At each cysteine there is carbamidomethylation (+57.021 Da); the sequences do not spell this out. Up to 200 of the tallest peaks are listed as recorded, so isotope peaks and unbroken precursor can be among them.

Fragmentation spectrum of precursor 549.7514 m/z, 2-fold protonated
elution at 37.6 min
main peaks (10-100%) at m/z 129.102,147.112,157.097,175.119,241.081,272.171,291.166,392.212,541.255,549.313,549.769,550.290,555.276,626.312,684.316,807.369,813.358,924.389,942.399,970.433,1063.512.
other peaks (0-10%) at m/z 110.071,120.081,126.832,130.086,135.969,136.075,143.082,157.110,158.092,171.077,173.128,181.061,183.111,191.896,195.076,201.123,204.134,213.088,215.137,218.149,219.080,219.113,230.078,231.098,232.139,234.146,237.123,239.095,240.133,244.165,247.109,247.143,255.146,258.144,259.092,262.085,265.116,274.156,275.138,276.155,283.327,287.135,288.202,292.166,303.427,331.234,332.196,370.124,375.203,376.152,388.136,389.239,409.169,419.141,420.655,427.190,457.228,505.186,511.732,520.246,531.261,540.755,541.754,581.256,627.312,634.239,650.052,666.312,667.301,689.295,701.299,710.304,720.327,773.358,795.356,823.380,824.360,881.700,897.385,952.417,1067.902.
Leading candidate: GVEEEYTSGK - 99%
Modified residues: none; Chemical formula: C46H71N11O20; Matched intensity: 44%; Bonds covered: 8 of 9; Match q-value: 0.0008; Source protein: Parkin coregulated gene protein homolog (g.27822, A0A1B6G4I2); Protein positions: 2-11; Residues the ladder does not order: G1-V2
Ions assigned: 147.112 y1, 204.134 y2, 291.166 y3, 392.212 y4, 555.276 y5, 684.316 y6, 813.358 y7, 942.399 y8, 157.097 b2, 130.086 y1-NH3, 666.312 y6-H2O, 667.301 y6-NH3, 795.356 y7-H2O, 924.389 y8-H2O, 129.102 a2, 258.144 a3, 231.098 int(EE-CO), 237.123 int(YT-CO), 241.081 int(EE-H2O), 247.109 int(YT-H2O), 259.092 int(EE), 265.116 int(YT), 370.124 int(EEE-H2O), 388.136 int(EEE), 409.169 int(YTSG), 136.075 imm. Y, 292.166 y3 13C

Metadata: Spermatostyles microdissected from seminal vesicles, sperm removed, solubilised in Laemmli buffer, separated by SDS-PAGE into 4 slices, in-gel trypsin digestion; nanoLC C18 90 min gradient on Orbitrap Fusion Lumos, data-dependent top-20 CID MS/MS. Sample conditions: organism: Cuerna striata; material: spermatostyles (pooled from several males); extract: SDS-PAGE gel slice, in-gel tryptic digest; fraction: gel slice 3. Enzymatic digestion was performed using trypsin. Instrument for these spectra: Orbitrap Fusion Lumos.